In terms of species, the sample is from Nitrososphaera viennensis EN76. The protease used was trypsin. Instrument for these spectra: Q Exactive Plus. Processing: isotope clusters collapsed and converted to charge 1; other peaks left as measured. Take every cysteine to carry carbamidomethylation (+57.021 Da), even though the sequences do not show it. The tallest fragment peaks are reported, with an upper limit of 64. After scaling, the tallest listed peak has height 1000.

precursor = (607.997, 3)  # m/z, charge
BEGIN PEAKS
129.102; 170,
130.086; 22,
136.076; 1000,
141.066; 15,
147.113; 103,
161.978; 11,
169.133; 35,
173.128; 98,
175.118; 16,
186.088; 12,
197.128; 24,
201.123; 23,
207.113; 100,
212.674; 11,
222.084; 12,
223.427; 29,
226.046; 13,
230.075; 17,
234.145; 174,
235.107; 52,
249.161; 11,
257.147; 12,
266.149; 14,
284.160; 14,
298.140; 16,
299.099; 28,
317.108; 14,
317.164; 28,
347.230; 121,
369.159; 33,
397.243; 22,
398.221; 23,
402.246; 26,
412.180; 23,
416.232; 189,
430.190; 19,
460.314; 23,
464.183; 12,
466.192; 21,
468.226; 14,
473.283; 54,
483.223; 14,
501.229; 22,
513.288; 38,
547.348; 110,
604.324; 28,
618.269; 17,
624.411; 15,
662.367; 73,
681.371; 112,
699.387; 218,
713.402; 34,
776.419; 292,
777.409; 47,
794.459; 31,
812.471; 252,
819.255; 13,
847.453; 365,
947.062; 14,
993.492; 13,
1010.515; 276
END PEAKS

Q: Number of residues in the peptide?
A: It has 17 residues.

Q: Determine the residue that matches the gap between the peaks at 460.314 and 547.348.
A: Here the gap is 87.034, a match for serine (S) with its residue mass of 87.032.

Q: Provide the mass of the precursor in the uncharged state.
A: Take the m/z, subtract 1.00728, multiply what remains by 3, and you get 1820.969 Da.

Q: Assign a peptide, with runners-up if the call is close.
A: GMKVPVSIYANDSLISK [0.99]

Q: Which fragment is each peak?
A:
* 129.102 = y1-18
* 130.086 = y1-17
* 136.076 = imm Y
* 147.113 = y1
* 169.133 = VP-28 internal
* 173.128 = SI-28 internal
* 186.088 = AN internal
* 197.128 = VP internal
* 201.123 = SI internal
* 207.113 = YA-28 internal
* 230.075 = ND internal
* 234.145 = y2
* 235.107 = YA internal
* 257.147 = b5^2
* 266.149 = PVS-18 internal
* 284.160 = PVS internal
* 299.099 = NDS-18 internal
* 317.108 = NDS internal
* 317.164 = b3
* 347.230 = y3
* 397.243 = PVSI internal
* 398.221 = b4-18
* 416.232 = b4
* 430.190 = NDSL internal
* 460.314 = y4
* 513.288 = b5
* 547.348 = y5
* 662.367 = y6
* 681.371 = b7-18
* 699.387 = b7
* 776.419 = y7
* 794.459 = b8-18
* 812.471 = b8
* 847.453 = y8
* 993.492 = y9-17
* 1010.515 = y9

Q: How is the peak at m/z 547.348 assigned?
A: Ion: y5. m/z: 547.348. Corresponds to the last 5 residues (SLISK), charge 1+.

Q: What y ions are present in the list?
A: y1, y2, y3, y4, y5, y6, y7, y8 and y9.

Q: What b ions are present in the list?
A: b3, b4, b5, b7 and b8.

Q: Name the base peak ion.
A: The peak at m/z 136.076 is the ion imm Y, which here means the immonium ion of tyrosine.